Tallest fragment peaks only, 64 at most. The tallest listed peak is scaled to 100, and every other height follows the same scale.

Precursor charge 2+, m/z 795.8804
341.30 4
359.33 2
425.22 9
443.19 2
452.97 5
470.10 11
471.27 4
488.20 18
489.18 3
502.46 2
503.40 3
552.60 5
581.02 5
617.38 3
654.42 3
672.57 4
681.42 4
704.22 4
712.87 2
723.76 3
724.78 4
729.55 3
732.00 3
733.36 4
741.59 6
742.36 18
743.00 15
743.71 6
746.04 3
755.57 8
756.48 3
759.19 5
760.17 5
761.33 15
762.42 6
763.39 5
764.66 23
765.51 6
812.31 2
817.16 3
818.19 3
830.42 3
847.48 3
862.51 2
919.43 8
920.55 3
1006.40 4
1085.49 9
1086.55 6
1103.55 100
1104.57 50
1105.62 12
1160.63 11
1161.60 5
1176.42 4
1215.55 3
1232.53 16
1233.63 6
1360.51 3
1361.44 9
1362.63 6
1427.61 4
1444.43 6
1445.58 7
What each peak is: 1103.55 -> y11, 1104.57 -> y11 isotope, 488.20 -> b4, 1232.53 -> y12, 761.33 -> y7, 470.10 -> b4-H2O, 1361.44 -> y13, 1085.49 -> y11-H2O, 919.43 -> y9, 1445.58 -> y14-NH3, 1362.63 -> y13 isotope, 1233.63 -> y12 isotope, 762.42 -> y7 isotope, 704.22 -> y6, 681.42 -> y13++, 471.27 -> b4-H2O isotope, 1006.40 -> y10, 617.38 -> y5, 830.42 -> b8, 489.18 -> b4 isotope, 1215.55 -> y12-NH3, 920.55 -> y9 isotope, 812.31 -> b8-H2O, 862.51 -> y8
Interpretation: (cam)-ATEEPSGTGSDELIK
Chance of being right: 60%
Neutral mass: 1589.746 Da

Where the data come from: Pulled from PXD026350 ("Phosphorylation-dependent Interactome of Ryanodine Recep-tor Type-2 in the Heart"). Species sampled: Mus musculus. The sample: material: heart ventricle lysate; treatment: no antibody (beads only). The proteins underwent trypsin digestion. The instrument was LTQ Orbitrap Discovery, and the fragmentation method was CID. Fragment tolerance: 0.5 m/z.